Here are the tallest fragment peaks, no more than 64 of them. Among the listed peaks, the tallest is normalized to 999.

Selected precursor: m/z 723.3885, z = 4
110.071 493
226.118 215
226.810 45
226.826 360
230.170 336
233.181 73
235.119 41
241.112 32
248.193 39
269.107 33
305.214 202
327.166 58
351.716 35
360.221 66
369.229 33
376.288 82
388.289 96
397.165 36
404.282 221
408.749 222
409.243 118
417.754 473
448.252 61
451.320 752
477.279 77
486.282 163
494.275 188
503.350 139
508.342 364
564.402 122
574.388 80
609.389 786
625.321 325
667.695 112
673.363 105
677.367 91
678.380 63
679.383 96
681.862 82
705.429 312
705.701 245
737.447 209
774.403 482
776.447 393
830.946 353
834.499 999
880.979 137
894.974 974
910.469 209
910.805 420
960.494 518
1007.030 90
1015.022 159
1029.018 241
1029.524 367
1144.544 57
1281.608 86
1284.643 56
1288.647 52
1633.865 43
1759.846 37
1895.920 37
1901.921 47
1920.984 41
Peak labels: 451.320: y1 +K(+304.21), 508.342: y2 +G, 609.389: y3 +T, 737.447: y4 +Q, 369.229: y4(2+), 834.499: y5 +P, 417.754: y5(2+), 486.282: y6(2+) +H, 705.701: y16(3+), 404.282: b1 +(+304.21)-V, 503.350: b2 +V, 574.388: b3 +A, 776.447: b5 +SD, 625.321: b9(2+), 681.862: b10(2+) +I, 774.403: b12(2+) +QG, 830.946: b13(2+) +L, 894.974: b14(2+) +Q, 960.494: b15(2+) +M, 1029.018: b16(2+) +H, 360.221: y4-H2O(2+), 408.749: y5-H2O(2+), 409.243: y5-NH3(2+), 477.279: y6-H2O(2+), 376.288: a1, 226.118: internal-PQ, 235.119: internal-HP, 241.112: internal-MH-CO, 269.107: internal-MH, 327.166: internal-PQT, 397.165: internal-QMH, 110.071: immonium H, 305.214: intact tag, 1029.524: b16(2+) M+1
Peptide: (+304.21)-VVASDDRSDIQGLQMHPQTGK(+304.21)
Confidence in the match: 0.99
Close rivals: none close
Bond coverage: 15 of 20; Precursor neutral mass: 2889.525 Da; Stretches of unproven order: S4-D5, D6-D9, Q11-G12

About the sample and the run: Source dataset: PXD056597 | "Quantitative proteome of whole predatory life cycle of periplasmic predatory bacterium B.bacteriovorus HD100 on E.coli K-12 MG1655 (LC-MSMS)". Origin (species): Bdellovibrio bacteriovorus HD100. Sample conditions: strain: HD100 and K-12 MG1655; material: cell pellet; genotype: wild type; medium: Ca/HEPES buffer. Enzyme: trypsin. The measurements were made on Orbitrap Fusion Lumos.